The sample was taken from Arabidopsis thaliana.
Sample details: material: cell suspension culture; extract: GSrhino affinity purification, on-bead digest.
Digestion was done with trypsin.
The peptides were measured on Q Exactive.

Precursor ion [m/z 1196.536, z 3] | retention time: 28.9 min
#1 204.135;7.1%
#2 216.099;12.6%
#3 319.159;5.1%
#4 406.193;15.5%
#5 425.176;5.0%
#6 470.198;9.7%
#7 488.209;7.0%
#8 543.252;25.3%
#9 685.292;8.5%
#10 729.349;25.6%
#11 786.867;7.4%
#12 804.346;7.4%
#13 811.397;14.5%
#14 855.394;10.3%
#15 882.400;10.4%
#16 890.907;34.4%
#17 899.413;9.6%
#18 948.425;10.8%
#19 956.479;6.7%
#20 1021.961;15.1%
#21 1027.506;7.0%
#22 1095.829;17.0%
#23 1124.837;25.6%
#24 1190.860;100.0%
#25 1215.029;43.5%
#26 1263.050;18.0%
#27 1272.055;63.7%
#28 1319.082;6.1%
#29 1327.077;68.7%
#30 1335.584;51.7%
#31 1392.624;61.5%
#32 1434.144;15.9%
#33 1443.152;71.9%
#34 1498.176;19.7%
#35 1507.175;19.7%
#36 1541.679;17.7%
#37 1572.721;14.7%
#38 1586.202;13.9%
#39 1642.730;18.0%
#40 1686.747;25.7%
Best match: TNSGGASQTIQNSGNQFDAHGNSAESANISVHSN(+0.98)GK - very high
Modified residues: deamidation on N34
Calculated mass: 3586.5905 Da
Cleavages seen: 21 of 35
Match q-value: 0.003
Stretches of unproven order: T1-N2, I10-Q11, S13-Q16, G21-S26, N28-I29, S30-V31, G35-K36
Marked peaks: 1190.860 = p-NH3+++, 1443.152 = y28++, 1327.077 = y26-H2O++, 1272.055 = y25++, 1392.624 = y27++, 1215.029 = y24++, 890.907 = y18++, 1686.747 = y34++, 729.349 = y7, 1124.837 = y34+++, 543.252 = y5, 1507.175 = y29++, 1498.176 = y29-H2O++, 1263.050 = y25-H2O++, 1541.679 = y30-H2O++, 1095.829 = y33+++, 1434.144 = y28-H2O++, 406.193 = y4, 1021.961 = y20++, 1572.721 = y16, 1586.202 = y31++, 216.099 = b2, 948.425 = y19++, 882.400 = y18-NH3++, 855.394 = y17++, 470.198 = b6-H2O, 899.413 = b10-H2O, 685.292 = b8-H2O, 804.346 = b9, 786.867 = y16++, 204.135 = y2, 488.209 = b6, 1027.506 = y10, 956.479 = y9, 319.159 = y3